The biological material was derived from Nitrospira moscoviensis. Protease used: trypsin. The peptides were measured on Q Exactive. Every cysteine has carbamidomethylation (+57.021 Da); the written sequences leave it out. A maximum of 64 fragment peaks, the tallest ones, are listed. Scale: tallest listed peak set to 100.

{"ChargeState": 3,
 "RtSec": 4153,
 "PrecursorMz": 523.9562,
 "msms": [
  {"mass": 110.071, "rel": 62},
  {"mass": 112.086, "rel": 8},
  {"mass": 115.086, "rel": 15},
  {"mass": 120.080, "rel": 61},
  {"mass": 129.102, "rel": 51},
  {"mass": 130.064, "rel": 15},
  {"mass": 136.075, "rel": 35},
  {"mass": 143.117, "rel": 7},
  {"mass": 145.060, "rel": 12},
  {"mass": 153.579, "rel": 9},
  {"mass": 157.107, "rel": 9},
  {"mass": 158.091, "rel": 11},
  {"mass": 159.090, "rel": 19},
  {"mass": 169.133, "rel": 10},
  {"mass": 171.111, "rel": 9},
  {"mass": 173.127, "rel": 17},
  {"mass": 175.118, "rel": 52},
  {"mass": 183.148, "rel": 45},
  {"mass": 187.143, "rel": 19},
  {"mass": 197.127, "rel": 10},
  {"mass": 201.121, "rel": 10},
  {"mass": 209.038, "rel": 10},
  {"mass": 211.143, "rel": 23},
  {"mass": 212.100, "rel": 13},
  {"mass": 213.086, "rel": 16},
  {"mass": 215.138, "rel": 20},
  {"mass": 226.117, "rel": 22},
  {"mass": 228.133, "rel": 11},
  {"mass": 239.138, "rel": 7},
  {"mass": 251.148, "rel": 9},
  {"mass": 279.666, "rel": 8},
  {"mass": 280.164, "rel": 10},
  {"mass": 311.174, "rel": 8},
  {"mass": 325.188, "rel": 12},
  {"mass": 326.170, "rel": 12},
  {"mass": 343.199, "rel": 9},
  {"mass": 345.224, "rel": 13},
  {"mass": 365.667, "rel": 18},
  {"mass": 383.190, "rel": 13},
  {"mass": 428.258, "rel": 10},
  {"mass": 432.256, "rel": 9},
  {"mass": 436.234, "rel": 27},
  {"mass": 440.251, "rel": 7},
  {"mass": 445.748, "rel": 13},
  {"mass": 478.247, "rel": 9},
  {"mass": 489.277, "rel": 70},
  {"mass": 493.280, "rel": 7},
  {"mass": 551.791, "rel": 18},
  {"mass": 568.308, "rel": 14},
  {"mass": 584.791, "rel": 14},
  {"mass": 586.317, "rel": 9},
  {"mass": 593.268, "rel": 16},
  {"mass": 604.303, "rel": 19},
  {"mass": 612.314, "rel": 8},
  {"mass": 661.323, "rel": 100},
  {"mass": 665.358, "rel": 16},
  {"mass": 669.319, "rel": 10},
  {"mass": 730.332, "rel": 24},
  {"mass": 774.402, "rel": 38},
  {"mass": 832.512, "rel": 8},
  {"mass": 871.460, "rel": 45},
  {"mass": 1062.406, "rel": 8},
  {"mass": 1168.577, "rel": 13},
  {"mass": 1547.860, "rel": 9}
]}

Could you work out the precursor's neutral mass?
Neutral mass: 1568.847 Da; formula: (m/z − 1.00728) × 3.

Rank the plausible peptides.
#1 GSVQTILPLGDGSGLR (99%)

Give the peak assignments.
imm R-17 = 112.09, b_2 = 145.06, y_1-18 = 157.11, y_1-17 = 158.09, y_1 = 175.12, b_3-18 = 226.12, int QTI-18 = 325.19, int QTI = 343.20, y_3 = 345.22, int PLGD = 383.19, y_4 = 432.26, y_9(2+) = 436.23, y_5 = 489.28, b_6-18 = 568.31, b_6 = 586.32, y_6 = 604.30, y_7 = 661.32, y_8 = 774.40, y_9 = 871.46

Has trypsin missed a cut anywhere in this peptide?
Count: 0.

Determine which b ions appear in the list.
b2 and b6.